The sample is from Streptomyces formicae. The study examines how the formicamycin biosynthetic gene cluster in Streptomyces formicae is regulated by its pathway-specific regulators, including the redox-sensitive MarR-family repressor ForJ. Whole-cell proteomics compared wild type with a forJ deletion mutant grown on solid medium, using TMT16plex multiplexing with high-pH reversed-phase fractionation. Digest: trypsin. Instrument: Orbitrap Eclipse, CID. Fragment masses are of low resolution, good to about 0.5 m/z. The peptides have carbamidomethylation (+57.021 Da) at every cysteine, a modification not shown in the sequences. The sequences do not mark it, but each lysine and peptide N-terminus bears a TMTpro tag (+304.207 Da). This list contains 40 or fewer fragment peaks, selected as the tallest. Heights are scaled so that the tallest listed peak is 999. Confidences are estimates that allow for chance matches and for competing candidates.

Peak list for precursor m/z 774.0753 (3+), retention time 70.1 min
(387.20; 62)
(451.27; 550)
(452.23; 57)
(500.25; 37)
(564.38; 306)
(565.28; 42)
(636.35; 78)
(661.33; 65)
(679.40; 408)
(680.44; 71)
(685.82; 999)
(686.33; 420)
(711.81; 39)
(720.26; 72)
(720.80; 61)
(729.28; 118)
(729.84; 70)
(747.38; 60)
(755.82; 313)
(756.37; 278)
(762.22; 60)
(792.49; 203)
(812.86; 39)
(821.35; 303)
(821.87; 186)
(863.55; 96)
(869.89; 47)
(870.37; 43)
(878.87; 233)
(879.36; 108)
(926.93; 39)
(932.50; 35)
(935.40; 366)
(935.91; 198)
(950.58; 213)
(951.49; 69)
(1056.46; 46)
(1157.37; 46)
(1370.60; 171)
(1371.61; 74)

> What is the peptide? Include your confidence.
GDYQQCTNVSALDLK
Confidence: very high

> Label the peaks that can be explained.
451.27,y1
452.23,y1 iso1
564.38,y2
565.28,y2 iso1
636.35,b8^2
661.33,y3-18
679.40,y3
680.44,y3 iso1
685.82,b9^2
720.26,b10-18^2
729.28,b10^2
755.82,b11-18^2
792.49,y4
821.35,b12^2
863.55,y5
869.89,b13-18^2
878.87,b13^2
932.50,y6-18
935.40,b14^2
950.58,y6
951.49,y6 iso1
1056.46,b6
1157.37,b7
1370.60,b9
1371.61,b9 iso1